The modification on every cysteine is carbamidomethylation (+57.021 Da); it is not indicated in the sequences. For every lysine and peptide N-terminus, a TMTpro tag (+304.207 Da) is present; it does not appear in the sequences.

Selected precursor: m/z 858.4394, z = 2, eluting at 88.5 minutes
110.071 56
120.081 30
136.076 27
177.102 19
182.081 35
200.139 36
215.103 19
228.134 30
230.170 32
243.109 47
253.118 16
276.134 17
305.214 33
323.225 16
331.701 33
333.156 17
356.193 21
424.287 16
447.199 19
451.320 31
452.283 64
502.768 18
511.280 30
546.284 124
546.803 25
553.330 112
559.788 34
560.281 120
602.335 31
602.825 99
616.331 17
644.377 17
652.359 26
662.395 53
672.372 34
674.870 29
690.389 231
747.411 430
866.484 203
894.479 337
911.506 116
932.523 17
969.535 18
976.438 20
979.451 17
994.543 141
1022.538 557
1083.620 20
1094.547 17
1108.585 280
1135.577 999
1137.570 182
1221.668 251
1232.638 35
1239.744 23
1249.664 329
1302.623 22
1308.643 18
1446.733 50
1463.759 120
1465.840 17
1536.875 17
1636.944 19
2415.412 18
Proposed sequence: FTHGFQNIVDAY (confidence 99%)
Modifications: only the fixed ones | Formula: C74[13C]7H115N17[15N]2O22 | Theoretical neutral mass: 1714.8640 Da | Precursor error: +0.2 ppm | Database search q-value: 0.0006 | Taxon: Rattus norvegicus | Precursor neutral mass: 1714.864 Da | Residues the ladder does not order: N7-I8
Annotated peaks:
- imm. H, 110.071
- imm. F, 120.081
- imm. Y, 136.076
- y1, 182.081
- internal NI-CO, 200.139
- internal VD, 215.103
- internal NI, 228.134
- internal QN, 243.109
- y2, 253.118
- internal FQ, 276.134
- whole tag, 305.214
- internal GFQ, 333.156
- internal QNI, 356.193
- a1, 424.287
- internal GFQN, 447.199
- b1, 452.283
- b6-H2O++, 502.768
- b2, 553.330
- b7-H2O++, 559.788
- b7-NH3++, 560.281
- b8-H2O++, 616.331
- a3, 662.395
- b3-H2O, 672.372
- b9++, 674.870
- b3, 690.389
- b4, 747.411
- a5, 866.484
- b5, 894.479
- a6, 994.543
- b6, 1022.538
- a8, 1221.668
- b8-NH3, 1232.638
- b8, 1249.664
- b10-NH3, 1446.733
- b10, 1463.759

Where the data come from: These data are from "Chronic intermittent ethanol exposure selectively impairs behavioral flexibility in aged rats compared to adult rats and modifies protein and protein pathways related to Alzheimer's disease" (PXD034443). Sample: Rattus norvegicus. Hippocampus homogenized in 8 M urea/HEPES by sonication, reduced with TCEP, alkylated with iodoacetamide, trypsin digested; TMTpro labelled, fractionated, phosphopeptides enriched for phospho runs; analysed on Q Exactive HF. The digest was prepared with trypsin. For these measurements the instrument was Q Exactive HF.